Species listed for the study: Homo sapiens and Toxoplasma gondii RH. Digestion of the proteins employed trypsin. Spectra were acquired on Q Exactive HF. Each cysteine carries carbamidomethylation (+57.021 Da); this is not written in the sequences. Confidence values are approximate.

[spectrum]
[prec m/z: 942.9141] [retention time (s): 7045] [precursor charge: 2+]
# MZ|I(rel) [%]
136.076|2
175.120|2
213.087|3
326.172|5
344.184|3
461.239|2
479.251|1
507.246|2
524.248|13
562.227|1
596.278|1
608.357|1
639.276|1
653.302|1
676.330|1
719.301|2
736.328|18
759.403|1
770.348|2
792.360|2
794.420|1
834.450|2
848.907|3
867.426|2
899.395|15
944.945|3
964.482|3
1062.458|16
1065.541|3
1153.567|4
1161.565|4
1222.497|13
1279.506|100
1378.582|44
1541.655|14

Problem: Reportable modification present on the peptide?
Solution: No reportable modification.

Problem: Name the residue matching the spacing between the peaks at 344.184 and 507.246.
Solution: The two peaks differ by 163.062; this matches tyrosine (Y), residue mass 163.063.

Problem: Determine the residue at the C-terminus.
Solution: R, that is, arginine.

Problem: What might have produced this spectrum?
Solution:
1. ETLYVGCYYPDYADR [almost certain, 99%]

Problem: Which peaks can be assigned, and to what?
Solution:
175.120: y1+
524.248: y4+
639.276: y5+
736.328: y6+
899.395: y7+
1062.458: y8+
1222.497: y9+
1279.506: y10+
1378.582: y11+
1541.655: y12+
344.184: b3+
507.246: b4+
719.301: y6-NH3+
213.087: b2-H2O+
326.172: b3-H2O+
479.251: a4+
136.076: immonium Y

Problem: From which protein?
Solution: Aldehyde dehydrogenase (TGVEG_264000, V4ZHL4, Toxoplasma gondii), residues 381 to 395 (shared; other genes: 1).

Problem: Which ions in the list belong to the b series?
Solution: b3 and b4.

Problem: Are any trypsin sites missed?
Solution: Zero missed sites.

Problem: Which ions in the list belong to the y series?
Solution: y1, y4, y5, y6, y7, y8, y9, y10, y11 and y12.